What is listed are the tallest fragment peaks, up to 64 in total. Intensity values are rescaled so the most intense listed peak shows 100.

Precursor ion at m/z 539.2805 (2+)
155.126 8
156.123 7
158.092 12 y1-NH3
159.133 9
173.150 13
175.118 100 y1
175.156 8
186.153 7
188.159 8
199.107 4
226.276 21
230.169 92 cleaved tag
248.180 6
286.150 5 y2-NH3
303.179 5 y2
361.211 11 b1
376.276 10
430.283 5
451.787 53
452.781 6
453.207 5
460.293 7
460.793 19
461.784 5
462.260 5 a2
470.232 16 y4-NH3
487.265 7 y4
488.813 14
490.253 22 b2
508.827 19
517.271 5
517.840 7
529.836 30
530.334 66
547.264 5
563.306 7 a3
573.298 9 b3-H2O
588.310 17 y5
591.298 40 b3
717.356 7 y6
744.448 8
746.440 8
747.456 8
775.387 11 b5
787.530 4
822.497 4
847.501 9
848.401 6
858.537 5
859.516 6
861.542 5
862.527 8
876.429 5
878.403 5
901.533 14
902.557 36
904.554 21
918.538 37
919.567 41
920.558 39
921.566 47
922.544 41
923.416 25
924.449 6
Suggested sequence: (tmt)-METPSQR
Certainty: 95%
Mods: a TMT 6/10/11-plex tag on the N-terminus; Molecular formula: C41[13C]4H77N12[15N]O15S; Theoretical neutral mass: 1076.5487 Da; Error: -2.1 ppm; Intensity explained: 33%; Neutral mass: 1076.546 Da; Order taken from the database: P4-S5

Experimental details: Sample origin: Homo sapiens. Recorded for this sample: strain: SaOS-2; material: osteosarcoma cells; tmt mix: MST4 overexpression and empty vector control, three replicates each. The peptides come from proteins digested with trypsin. MS instrument: Orbitrap Fusion | fragmentation: HCD.